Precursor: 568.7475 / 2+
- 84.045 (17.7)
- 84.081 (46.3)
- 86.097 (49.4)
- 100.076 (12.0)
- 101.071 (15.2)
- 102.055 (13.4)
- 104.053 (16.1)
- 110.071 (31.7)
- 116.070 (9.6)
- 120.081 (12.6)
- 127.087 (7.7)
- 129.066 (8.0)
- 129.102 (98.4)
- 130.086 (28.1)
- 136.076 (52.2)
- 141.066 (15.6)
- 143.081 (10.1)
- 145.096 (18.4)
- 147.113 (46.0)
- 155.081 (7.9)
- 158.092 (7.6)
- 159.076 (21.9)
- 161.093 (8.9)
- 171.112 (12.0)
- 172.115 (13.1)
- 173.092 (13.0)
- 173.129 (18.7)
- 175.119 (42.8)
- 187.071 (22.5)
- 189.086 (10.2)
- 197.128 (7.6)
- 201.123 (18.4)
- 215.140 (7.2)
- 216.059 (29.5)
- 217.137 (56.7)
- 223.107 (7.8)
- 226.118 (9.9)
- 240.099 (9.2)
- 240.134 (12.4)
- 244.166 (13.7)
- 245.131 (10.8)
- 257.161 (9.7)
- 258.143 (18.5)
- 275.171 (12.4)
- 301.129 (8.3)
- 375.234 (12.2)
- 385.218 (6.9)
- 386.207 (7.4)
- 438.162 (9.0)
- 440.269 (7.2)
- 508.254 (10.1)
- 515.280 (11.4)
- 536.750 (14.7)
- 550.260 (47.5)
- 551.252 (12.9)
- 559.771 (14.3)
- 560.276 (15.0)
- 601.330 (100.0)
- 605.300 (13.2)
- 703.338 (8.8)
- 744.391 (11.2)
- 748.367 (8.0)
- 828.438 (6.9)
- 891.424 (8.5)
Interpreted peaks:
84.045	imm(E-H2O)
86.097	imm(L/I)
102.055	imm(E)
104.053	imm(M)
158.092	y(1)-NH3
159.076	a(2)
175.119	y(1)
187.071	b(2)
375.234	y(3)
536.750	parent-CH4SO 2+
601.330	y(5)
748.367	y(6)
ID: GEDSM[Oxidation]PESLR
Certainty: almost certain, 99%
Not ruled out: -
PTMs: oxidation on M5 | Monoisotopic mass: 1135.4816 Da | Cleavages seen: 5 of 9 | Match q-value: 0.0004 | Protein: UDP-glucose 4-epimerase (Gale, Q8R059) | Position in protein: 40-49 | Species: Mus musculus | Neutral mass: 1135.480 Da

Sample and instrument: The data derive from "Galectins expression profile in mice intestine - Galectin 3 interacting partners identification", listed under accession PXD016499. This sample is of Mus musculus origin. Sample conditions: strain: C57BL/6; material: jejunum enterocytes. Proteolysis was carried out with trypsin. Fragmented using HCD.